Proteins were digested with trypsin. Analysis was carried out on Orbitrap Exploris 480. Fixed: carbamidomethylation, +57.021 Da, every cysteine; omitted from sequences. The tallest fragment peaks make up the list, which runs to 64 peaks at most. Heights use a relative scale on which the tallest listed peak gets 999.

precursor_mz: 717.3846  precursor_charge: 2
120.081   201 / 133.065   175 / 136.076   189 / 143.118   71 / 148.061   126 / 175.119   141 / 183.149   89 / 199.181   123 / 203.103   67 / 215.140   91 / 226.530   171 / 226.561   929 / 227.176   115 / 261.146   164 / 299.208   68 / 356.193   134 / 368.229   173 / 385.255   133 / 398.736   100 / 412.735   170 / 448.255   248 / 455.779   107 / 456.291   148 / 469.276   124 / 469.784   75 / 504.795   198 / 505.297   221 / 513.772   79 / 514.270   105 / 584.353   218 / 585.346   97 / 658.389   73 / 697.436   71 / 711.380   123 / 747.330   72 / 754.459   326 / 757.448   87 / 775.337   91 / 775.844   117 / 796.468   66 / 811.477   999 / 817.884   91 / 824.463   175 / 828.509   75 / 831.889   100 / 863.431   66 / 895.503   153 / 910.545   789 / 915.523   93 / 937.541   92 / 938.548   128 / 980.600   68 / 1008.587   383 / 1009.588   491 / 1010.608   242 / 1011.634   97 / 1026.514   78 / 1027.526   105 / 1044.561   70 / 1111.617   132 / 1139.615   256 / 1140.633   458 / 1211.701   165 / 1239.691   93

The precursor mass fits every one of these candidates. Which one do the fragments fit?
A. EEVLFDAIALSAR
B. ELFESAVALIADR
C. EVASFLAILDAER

Result: B, ELFESAVALIADR. How many b and y ions does each candidate match? 1 for A, 6 for B and 1 for C.

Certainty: secure, 99%
Fragment matches: imm F = 120.08; y1 = 175.12; a2 = 215.14; y10-NH3++ = 514.27; y6 = 658.39; y7 = 757.45; y8-NH3 = 811.48; y8 = 828.51; y9 = 915.52; y10-NH3 = 1027.53; y10 = 1044.56
Likely interfering peptide: LPSREQLLAMVVGGIQAPIR (3+), giving y3 = 385.26; y4 = 456.29; y5 = 584.35; y6 = 697.44; b6 = 711.38; y7 = 754.46; b7 = 824.46; y9 = 910.55; b8 = 937.54; b9 = 1008.59; b10 = 1139.62